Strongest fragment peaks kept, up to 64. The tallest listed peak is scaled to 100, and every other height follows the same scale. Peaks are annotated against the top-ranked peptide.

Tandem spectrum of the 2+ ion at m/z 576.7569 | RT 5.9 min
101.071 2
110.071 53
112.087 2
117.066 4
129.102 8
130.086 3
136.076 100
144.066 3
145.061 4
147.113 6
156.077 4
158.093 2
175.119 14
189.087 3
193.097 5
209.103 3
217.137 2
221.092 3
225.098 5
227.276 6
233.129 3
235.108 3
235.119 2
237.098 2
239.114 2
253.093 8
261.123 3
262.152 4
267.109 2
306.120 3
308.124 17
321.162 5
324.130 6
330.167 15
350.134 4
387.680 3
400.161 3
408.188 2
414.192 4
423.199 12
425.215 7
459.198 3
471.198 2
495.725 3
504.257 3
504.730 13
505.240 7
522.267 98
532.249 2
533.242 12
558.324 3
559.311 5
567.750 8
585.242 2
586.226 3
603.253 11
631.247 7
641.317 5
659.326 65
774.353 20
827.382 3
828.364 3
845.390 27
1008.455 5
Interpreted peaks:
Imm-H 110.07
Imm-R-NH3 112.09
a2 117.07
Imm-Y 136.08
b2 145.06
y1-NH3 158.09
y1 175.12
internal GY-CO 193.10
internal GY 221.09
internal DH-CO 225.10
internal PY-CO 233.13
internal YA 235.11
internal HP 235.12
internal DH 253.09
internal PY 261.12
y2 262.15
b3 308.12
y5-H2O(2+) 321.16
internal ADH 324.13
y5(2+) 330.17
internal YAD 350.13
y6(2+) 387.68
y3-NH3 408.19
y7-H2O(2+) 414.19
y7(2+) 423.20
y3 425.22
y8-H2O(2+) 495.73
y4-H2O 504.26
y8(2+) 504.73
y4-NH3 505.24
y4 522.27
y9(2+) 533.24
prec-H2O(2+) 567.75
a6 603.25
b6 631.25
y5-H2O 641.32
y5 659.33
y6 774.35
y7-H2O 827.38
y7-NH3 828.36
y7 845.39
y8 1008.46
Possible peptides:
- SGYADHPYSR (0.99)
Theoretical neutral mass: 1151.4996 Da
Precursor mass error: -0.3 ppm
Bonds covered: 9 of 9
Precursor neutral mass: 1151.499 Da
Order taken from the database: none

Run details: The enzyme used for digestion was trypsin. Dissociation method: HCD.